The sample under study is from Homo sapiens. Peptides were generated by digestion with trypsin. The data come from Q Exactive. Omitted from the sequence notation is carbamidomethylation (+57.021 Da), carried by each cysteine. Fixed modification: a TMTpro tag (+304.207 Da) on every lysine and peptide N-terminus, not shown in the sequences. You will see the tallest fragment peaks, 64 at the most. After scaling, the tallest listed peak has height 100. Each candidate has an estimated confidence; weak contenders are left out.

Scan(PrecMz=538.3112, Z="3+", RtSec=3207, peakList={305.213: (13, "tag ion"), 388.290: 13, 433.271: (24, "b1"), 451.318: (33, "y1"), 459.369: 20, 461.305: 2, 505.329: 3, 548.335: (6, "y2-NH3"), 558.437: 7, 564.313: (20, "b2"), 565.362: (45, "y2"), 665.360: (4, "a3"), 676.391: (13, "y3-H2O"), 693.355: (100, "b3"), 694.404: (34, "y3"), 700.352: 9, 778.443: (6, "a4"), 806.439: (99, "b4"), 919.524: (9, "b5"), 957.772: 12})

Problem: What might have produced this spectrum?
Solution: QMELLENK
Certainty: 0.99

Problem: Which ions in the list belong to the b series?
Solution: b1, b2, b3, b4 and b5.